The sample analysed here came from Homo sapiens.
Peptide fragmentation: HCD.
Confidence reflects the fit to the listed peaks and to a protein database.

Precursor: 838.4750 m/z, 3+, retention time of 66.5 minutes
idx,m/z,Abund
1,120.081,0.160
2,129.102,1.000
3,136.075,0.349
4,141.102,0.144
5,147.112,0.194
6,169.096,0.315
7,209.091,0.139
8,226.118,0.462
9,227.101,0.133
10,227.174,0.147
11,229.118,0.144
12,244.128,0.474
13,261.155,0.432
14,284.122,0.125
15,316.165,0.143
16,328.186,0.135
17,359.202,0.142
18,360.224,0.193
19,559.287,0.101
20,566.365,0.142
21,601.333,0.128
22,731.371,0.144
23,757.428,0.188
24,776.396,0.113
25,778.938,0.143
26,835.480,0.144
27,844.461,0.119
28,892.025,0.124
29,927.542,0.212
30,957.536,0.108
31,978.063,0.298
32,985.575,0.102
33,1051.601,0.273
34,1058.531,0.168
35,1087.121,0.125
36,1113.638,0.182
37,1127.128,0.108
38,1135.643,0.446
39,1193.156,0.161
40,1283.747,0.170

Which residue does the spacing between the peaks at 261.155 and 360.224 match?
The spacing of 99.069 matches valine (V), whose residue mass is 99.068.

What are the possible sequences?
1) KDPAFTALLTTQLQVQREIVNK: 99%

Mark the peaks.
147.11 → y1
261.16 → y2
360.22 → y3
985.58 → y8
1113.64 → y9
778.94 → y13++
835.48 → y14++
892.03 → y15++
927.54 → y16++
978.06 → y17++
1051.60 → y18++
1087.12 → y19++
1135.64 → y20++
757.43 → y20+++
1193.16 → y21++
244.13 → b2
559.29 → b5
731.37 → b7
844.46 → b8
957.54 → b9
1127.13 → b20++
129.10 → y1-H2O
226.12 → b2-H2O
227.10 → b2-NH3
141.10 → PA-CO internal
169.10 → PA internal
227.17 → LL internal
284.12 → DPA internal
316.17 → PAF internal
601.33 → PAFTAL internal
120.08 → immonium F